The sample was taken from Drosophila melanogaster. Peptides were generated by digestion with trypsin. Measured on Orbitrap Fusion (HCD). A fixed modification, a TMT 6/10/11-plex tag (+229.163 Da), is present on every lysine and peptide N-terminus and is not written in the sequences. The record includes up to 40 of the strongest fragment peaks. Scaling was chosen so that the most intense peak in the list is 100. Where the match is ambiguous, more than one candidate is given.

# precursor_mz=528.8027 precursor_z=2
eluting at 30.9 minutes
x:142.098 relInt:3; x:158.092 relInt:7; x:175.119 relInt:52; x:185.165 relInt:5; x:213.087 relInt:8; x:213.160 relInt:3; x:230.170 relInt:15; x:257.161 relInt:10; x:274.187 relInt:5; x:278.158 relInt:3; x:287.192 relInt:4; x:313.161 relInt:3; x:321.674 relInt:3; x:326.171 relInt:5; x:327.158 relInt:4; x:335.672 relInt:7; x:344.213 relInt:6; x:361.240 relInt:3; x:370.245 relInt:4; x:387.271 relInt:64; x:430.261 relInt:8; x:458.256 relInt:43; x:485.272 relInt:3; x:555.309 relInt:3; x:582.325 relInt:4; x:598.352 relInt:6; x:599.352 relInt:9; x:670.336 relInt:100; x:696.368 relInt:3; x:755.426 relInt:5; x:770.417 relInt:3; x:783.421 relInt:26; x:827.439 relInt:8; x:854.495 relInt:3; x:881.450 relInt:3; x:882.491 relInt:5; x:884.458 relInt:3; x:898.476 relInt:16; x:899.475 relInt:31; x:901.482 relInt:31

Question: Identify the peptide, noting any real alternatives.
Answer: GGNPDLVR
Match probability: 0.99

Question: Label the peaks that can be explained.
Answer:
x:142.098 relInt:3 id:none; x:158.092 relInt:7 id:y1-NH3; x:175.119 relInt:52 id:y1; x:185.165 relInt:5 id:internal LV-CO; x:213.087 relInt:8 id:internal PD; x:213.160 relInt:3 id:internal LV; x:230.170 relInt:15 id:cleaved tag; x:257.161 relInt:10 id:y2-NH3; x:274.187 relInt:5 id:y2; x:278.158 relInt:3 id:none; x:287.192 relInt:4 id:b1; x:313.161 relInt:3 id:none; x:321.674 relInt:3 id:none; x:326.171 relInt:5 id:internal PDL; x:327.158 relInt:4 id:none; x:335.672 relInt:7 id:none; x:344.213 relInt:6 id:b2; x:361.240 relInt:3 id:none; x:370.245 relInt:4 id:y3-NH3; x:387.271 relInt:64 id:y3; x:430.261 relInt:8 id:a3; x:458.256 relInt:43 id:b3; x:485.272 relInt:3 id:y4-NH3; x:555.309 relInt:3 id:b4; x:582.325 relInt:4 id:y5-NH3; x:598.352 relInt:6 id:none; x:599.352 relInt:9 id:y5; x:670.336 relInt:100 id:b5; x:696.368 relInt:3 id:y6-NH3; x:755.426 relInt:5 id:a6; x:770.417 relInt:3 id:y7; x:783.421 relInt:26 id:b6; x:827.439 relInt:8 id:none; x:854.495 relInt:3 id:a7; x:881.450 relInt:3 id:none; x:882.491 relInt:5 id:b7; x:884.458 relInt:3 id:none; x:898.476 relInt:16 id:none; x:899.475 relInt:31 id:none; x:901.482 relInt:31 id:none

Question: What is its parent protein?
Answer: serine--tRNA ligase (SerRS, Q9VQL1), residues 13 to 20.

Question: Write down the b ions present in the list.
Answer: b1, b2, b3, b4, b5, b6 and b7.